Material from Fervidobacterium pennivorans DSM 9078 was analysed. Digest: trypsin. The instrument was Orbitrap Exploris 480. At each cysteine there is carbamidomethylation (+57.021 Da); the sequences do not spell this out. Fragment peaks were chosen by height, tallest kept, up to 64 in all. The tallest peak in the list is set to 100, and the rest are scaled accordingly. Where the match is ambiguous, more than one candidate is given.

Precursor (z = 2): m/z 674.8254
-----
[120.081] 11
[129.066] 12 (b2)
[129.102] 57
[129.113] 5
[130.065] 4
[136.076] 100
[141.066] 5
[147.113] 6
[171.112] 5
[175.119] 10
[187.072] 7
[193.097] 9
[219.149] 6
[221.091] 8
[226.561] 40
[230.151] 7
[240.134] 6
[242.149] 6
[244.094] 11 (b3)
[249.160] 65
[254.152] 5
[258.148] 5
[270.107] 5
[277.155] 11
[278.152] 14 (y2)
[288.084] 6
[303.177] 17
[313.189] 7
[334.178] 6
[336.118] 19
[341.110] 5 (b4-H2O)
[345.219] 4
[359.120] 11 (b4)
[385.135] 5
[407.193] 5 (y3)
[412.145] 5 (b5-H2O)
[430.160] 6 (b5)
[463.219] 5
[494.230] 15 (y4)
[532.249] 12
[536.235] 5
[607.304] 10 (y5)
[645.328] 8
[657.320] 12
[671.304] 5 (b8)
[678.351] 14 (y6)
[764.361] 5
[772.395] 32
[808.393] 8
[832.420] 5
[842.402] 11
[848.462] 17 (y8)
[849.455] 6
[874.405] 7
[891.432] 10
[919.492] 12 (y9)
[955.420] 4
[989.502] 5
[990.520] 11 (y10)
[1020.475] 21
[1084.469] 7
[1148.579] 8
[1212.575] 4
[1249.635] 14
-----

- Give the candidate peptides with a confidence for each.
  AGDDAAGLAISEKM
Match probability: 0.99
Not ruled out: -

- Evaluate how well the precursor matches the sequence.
  Theory gives m/z 674.8243; the error is then +1.6 ppm.

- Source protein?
  Flagellin (Ferpe_1849, H9UEF6), residues 39 to 52.

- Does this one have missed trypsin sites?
  The peptide has 1, after K13.

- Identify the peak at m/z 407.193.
  The peak at m/z 407.193 comes from y3, that is, the last 3 residues (EKM), charge 1+.